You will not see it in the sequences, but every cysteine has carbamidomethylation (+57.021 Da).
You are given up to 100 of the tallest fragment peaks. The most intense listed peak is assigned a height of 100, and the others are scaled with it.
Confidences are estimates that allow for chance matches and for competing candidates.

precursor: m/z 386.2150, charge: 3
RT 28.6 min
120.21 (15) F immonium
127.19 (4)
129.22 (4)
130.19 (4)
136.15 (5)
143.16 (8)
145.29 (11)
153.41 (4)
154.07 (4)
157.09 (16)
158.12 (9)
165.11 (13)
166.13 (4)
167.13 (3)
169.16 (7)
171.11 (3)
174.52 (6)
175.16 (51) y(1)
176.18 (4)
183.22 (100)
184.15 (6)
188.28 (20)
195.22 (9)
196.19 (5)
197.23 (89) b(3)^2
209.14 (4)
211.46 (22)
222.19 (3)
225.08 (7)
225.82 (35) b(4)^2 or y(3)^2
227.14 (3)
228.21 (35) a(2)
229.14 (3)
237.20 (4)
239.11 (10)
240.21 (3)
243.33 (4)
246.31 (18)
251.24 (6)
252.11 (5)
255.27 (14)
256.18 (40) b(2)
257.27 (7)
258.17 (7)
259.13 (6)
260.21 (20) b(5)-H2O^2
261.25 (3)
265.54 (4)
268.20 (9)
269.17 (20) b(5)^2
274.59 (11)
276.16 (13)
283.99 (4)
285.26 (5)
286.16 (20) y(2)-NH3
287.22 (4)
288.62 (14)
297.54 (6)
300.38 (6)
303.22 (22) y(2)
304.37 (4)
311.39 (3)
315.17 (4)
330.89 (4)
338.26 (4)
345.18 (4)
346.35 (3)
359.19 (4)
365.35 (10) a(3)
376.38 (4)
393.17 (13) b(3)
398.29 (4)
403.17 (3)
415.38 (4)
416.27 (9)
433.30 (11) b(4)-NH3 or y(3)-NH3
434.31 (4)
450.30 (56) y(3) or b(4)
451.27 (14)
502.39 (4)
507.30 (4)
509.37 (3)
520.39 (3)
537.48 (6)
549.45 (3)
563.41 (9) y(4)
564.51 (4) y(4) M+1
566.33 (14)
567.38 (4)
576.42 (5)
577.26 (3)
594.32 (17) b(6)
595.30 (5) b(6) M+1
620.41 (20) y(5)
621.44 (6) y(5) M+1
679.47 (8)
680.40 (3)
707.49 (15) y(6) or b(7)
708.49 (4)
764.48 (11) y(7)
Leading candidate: RVHGSGLFQR, probability 99%
Modifications: none | Explained intensity: 47% | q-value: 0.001 | Order not fixed by the main ion series: R1-V2, G4-S5, L7-F8

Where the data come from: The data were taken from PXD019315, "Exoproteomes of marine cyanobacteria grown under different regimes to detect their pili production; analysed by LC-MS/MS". The sample was prepared from Synechococcus sp. Recorded for this sample: strain: WH7803; genotype: wild type; medium: ASW medium. Enzymatic digestion was performed using trypsin. Recorded with HCD fragmentation (instrument: Orbitrap Fusion). Low-resolution MS/MS; allow 0.5 m/z on fragment masses.